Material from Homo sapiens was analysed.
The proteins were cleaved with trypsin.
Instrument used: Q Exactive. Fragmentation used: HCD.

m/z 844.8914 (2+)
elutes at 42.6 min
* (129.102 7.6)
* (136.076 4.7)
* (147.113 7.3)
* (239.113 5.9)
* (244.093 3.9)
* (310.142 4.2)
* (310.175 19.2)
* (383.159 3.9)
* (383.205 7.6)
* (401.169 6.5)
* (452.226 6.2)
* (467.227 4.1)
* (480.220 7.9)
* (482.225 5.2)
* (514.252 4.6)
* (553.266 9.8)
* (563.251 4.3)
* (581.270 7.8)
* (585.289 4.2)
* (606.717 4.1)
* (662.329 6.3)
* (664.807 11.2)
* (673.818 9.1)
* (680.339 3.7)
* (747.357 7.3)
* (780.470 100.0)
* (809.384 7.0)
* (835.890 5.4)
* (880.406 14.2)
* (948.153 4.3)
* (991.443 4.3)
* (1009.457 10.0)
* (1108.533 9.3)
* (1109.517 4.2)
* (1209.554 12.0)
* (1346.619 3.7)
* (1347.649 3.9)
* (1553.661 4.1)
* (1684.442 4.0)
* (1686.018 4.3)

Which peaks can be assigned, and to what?
ion	m/z
y1 +K	147.113
y2 +Y	310.175
y4 +GD	482.225
y5 +A	553.266
y8 +PTE	880.406
y9 +E	1009.457
y10 +V	1108.533
y11 +T	1209.554
y12 +H	1346.619
y12++	673.818
b3 +ADG	244.093
b5 +VH	480.220
b6 +T	581.270
b7 +V	680.339
b8 +E	809.384
y1-H2O	129.102
y9-H2O	991.443
y12-H2O++	664.807
b6-H2O	563.251
b7-H2O	662.329
a5	452.226
parent-H2O++	835.890
internal HT	239.113
internal HTVE	467.227
Y immonium	136.076

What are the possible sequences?
#1 ADGVHTVEPTEAGDYK: 0.99

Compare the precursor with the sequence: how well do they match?
The deviation from the calculated m/z of 844.8917 is -0.4 ppm.

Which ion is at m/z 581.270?
m/z 581.270 is b6: the first 6 residues (ADGVHT), charge 1+.

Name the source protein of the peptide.
Transmembrane emp24 domain-containing protein 1 (TMED1, Q13445), residues 89 to 104.